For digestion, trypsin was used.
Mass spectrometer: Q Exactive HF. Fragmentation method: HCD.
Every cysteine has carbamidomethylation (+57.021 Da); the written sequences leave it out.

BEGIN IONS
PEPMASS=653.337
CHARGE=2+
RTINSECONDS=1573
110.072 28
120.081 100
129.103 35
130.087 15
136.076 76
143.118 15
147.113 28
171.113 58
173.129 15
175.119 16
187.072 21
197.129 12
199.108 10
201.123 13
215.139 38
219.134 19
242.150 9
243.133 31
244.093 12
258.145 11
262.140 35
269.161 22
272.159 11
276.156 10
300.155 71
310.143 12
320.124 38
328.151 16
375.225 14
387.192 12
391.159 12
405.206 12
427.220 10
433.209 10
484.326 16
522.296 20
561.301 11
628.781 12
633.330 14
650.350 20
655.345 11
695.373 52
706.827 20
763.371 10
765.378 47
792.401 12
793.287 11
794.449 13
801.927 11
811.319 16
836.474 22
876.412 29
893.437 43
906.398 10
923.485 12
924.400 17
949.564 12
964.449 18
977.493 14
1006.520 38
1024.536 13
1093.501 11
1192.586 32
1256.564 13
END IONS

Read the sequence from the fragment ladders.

The precursor at m/z 653.337, charge 2+, has a neutral mass of 1304.659 Da.

The y series goes from the C-terminus, and its starting value is water plus a proton (19.018):
y1 147.113: +128.095 = K
y2 262.140: +115.027 = D
y3 375.225: +113.085 = L/I
y4 522.296: +147.071 = F
y5 650.350: +128.054 = Q
y6 765.378: +115.028 = D
y7 893.437: +128.059 = Q
y8 1006.520: +113.083 = L/I
y 1192.586: +186.066 = a gap (could be W, or A + D, or E + G, in either order)
From: last y ion; to: whole peptide (MH+); difference: 113.08 = L/I

b ions in order from the N-terminus, measured from a proton (1.007):
b2 171.113: +170.106 = a gap (could be A + V, or G + L/I, in either order)
b3 300.155: +129.042 = E

Given the precursor mass, the b ion at 171.113 and the y ion at 1192.586 break bonds that are 57.03 apart: G

It matches LGELQDQFIDK, which is 1304.661 Da by calculation. The steps do not tell L from I, so the letters chosen there are not shown by the ladders.

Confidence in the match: 99%
Annotation: 120.081 Imm-F | 129.103 y1-H2O | 130.087 y1-NH3 | 143.118 a2 | 147.113 y1 | 171.113 b2 | 187.072 internal GE | 215.139 internal EL-CO | 242.150 internal LQ | 243.133 internal EL | 244.093 internal QD | 262.140 y2 | 272.159 a3 | 300.155 b3 | 375.225 y3 | 391.159 internal DQF | 522.296 y4 | 633.330 y5-NH3 | 650.350 y5 | 765.378 y6 | 876.412 y7-NH3 | 893.437 y7 | 1006.520 y8 | 1192.586 y10